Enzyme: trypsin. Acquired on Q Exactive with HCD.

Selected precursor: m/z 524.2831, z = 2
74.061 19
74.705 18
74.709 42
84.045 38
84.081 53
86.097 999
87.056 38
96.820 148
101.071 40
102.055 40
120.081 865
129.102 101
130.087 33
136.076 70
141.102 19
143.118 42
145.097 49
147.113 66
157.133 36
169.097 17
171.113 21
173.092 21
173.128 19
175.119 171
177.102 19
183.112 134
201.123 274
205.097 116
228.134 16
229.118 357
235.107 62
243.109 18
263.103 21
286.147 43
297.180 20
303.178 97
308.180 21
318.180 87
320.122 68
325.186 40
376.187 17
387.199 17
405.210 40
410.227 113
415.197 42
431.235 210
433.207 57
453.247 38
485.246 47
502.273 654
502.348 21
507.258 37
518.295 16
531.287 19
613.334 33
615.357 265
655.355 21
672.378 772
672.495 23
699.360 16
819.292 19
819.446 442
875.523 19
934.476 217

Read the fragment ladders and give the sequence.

Precursor at m/z 524.2831 and 2+, hence neutral mass 1046.552 Da.

The y ladder begins at 19.018 (water plus a proton) and is read from the C-terminus:
y1 175.119: +156.101 = R
y2 303.178: +128.059 = Q
y3 431.235: +128.057 = Q
y4 502.273: +71.038 = A
y5 615.357: +113.084 = L/I
y6 672.378: +57.021 = G
y7 819.446: +147.068 = F
y8 934.476: +115.030 = D
How far from the last y ion to MH+? 113.08 = L/I

b ladder from the N-terminus, baseline proton = 1.007:
b2 229.118: +228.111 = a gap (could be D + L/I, or E + V, or M + P, in either order)
b3 376.187: +147.069 = F
b4 433.207: +57.020 = G

For the matched peptide, LDFGLAQQR, the calculated mass is 1046.551 Da. Telling L from I takes more than these masses.

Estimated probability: 0.99
Interpreted peaks:
- 175.119: y1 +R
- 303.178: y2 +Q
- 431.235: y3 +Q
- 502.273: y4 +A
- 615.357: y5 +L
- 308.180: y5^2
- 672.378: y6 +G
- 819.446: y7 +F
- 410.227: y7^2
- 934.476: y8 +D
- 229.118: b2 +LD
- 376.187: b3 +F
- 433.207: b4 +G
- 485.246: y4-NH3
- 655.355: y6-NH3
- 415.197: b4-H2O
- 201.123: a2
- 405.210: a4
- 143.118: GL-CO internal
- 171.113: GL internal
- 177.102: FG-CO internal
- 205.097: FG internal
- 235.107: DF-CO internal
- 263.103: DF internal
- 318.180: FGL internal
- 320.122: DFG internal
- 84.045: imm. Q-NH3
- 86.097: imm. L/I
- 101.071: imm. Q
- 120.081: imm. F